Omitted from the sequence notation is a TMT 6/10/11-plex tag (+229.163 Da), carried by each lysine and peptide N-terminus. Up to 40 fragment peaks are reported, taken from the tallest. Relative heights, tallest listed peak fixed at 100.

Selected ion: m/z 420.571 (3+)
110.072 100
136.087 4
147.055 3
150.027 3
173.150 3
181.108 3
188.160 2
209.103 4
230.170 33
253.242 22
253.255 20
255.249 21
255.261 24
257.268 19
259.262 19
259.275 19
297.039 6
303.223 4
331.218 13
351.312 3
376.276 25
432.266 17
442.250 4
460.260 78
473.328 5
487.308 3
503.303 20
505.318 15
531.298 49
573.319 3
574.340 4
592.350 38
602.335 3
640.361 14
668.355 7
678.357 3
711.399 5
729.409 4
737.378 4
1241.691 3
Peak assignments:
110.072 → immonium H
181.108 → int AH-CO
209.103 → int AH
230.170 → cleaved tag
303.223 → a1
331.218 → b1
376.276 → y1
432.266 → a2
442.250 → b2-H2O
460.260 → b2
487.308 → y2-H2O
503.303 → a3
505.318 → y2
531.298 → b3
574.340 → y3-H2O
592.350 → y3
640.361 → a4
668.355 → b4
711.399 → y4-H2O
729.409 → y4
737.378 → b5-H2O
Assignment: TEAHSEK
Estimated confidence: high
Also possible: none
Chemical formula: C48[13C]8H92N12[15N]2O18 | Matched intensity: 71% | Protein: MBD domain-containing protein (KIW84_077030, A0A9D5A341) | Species: Pisum sativum

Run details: The specimen is from Lathyrus oleraceus subsp. oleraceus. Sample details: material: seed protein isolate. The digest was prepared with trypsin. Instrument for these spectra: Q Exactive.